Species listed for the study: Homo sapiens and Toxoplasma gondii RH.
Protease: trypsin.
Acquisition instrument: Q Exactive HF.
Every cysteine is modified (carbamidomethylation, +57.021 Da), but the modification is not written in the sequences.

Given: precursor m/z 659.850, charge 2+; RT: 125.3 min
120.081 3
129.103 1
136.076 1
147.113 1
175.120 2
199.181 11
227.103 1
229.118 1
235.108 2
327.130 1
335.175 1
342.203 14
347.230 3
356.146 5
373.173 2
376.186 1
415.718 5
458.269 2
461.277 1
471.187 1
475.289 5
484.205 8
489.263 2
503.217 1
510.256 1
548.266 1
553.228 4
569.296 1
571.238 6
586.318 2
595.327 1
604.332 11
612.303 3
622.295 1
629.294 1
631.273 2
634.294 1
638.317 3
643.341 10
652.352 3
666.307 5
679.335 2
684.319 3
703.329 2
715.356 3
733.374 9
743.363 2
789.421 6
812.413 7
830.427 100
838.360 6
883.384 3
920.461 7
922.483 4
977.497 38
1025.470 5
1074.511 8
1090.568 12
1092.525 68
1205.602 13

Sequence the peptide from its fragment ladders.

The neutral mass of the precursor (m/z 659.850, 2+) is 1317.685 Da.

y ions in order from the C-terminus, measured from water plus a proton (19.018):
y1 147.113: +128.095 = K
y3 347.230: +200.117 = a gap that could be L/I + S, or T + V
y4 475.289: +128.059 = Q
y5 604.332: +129.043 = E
y6 733.374: +129.042 = E
y7 830.427: +97.053 = P
y8 977.497: +147.070 = F
y9 1092.525: +115.028 = D
y10 1205.602: +113.077 = L/I
Intact peptide (MH+) less the final y ion: 113.09 = L/I

Result: LLDFPEEQ[200.117 Da]K, incomplete where a mass is shown. Mass does not tell L from I, so L stands for either.

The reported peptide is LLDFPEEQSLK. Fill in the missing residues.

SL accounts for the 200.117 gap (calc. 200.116).
Calculated mass 1317.682 Da; observed 1317.685 Da.

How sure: 0.99
Fragment assignments: imm(F) (120.081), y1-H2O (129.103), y1 (147.113), a2 (199.181), PE internal (227.103), LD internal (229.118), b3 (342.203), y3 (347.230), PEE internal (356.146), LDF internal (376.186), y7(2+) (415.718), y4 (475.289), PEEQ internal (484.205), FPEE internal (503.217), PEEQS internal (571.238), y5 (604.332), PEEQSL internal (684.319), y6 (733.374), y7-H2O (812.413), y7 (830.427), y8 (977.497), y9-H2O (1074.511), y9 (1092.525), y10 (1205.602)